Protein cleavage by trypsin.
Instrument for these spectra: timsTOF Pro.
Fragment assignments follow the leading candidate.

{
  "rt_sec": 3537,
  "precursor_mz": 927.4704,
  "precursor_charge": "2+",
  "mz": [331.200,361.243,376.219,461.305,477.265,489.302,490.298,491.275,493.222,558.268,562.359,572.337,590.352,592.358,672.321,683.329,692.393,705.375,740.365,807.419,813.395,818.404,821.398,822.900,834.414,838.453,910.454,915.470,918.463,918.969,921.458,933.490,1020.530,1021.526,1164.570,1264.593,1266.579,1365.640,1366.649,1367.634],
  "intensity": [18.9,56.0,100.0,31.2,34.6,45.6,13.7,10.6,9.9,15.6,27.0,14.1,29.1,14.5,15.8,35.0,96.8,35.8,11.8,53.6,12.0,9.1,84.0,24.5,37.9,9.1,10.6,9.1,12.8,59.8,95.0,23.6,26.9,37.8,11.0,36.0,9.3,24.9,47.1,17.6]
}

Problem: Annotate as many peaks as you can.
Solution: 361.243 = y3, 376.219 = b3, 489.302 = b4, 490.298 = y4-H2O, 491.275 = y4-NH3, 493.222 = internal-YLTD, 562.359 = a5, 572.337 = b5-H2O, 590.352 = b5, 683.329 = y12++, 692.393 = y6, 705.375 = b6, 807.419 = y7, 821.398 = y14++, 834.414 = b7, 915.470 = b8-H2O, 918.463 = precursor-H2O++, 918.969 = precursor-NH3++, 921.458 = y8, 933.490 = b8, 1020.530 = y9, 1264.593 = y11, 1365.640 = y12

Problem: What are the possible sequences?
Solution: VLYLTDEVNDPSFTIK
P(correct): 99%
Other possibilities: nothing close

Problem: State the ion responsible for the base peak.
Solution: It is b3 at m/z 376.219: the first 3 residues (VLY), charge 1+.

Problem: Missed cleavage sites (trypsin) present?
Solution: No, none.

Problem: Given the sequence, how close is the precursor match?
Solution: Computed m/z 927.4802, giving -10.6 ppm error.

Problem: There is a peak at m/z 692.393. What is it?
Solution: Assignment for m/z 692.393: y6, i.e. the last 6 residues (PSFTIK), charge 1+.